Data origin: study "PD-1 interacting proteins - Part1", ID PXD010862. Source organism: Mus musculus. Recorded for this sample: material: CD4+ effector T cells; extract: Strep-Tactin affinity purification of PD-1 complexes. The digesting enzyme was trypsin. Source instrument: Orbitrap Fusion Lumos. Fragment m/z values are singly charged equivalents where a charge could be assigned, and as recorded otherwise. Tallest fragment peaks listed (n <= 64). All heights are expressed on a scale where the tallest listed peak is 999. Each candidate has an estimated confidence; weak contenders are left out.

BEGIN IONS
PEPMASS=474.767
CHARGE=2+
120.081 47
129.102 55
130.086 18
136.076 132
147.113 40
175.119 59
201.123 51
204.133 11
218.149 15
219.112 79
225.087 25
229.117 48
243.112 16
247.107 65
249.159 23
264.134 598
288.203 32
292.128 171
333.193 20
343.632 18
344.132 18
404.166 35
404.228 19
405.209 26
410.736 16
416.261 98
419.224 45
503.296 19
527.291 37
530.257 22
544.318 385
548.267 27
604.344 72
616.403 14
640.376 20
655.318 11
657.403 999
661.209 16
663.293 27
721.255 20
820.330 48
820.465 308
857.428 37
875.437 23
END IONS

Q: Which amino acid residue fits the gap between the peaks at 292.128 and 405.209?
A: The separation is 113.081, consistent with leucine or isoleucine (L/I) at residue mass 113.084.

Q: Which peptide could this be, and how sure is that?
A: (cam)-AYLQQLR
Match confidence: 0.85

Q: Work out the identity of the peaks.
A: {"y5": 657.403, "a2": 264.134, "y4": 544.318, "y6": 820.465, "b2": 292.128, "imm. Y": 136.076, "y3": 416.261, "y1": 175.119, "y4-NH3": 527.291, "y2": 288.203, "b3": 405.209, "y5-NH3": 640.376, "y6++": 410.736}

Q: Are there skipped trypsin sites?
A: No.

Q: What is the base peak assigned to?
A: m/z 657.403 is labelled y5, which refers to the last 5 residues (LQQLR), charge 1+.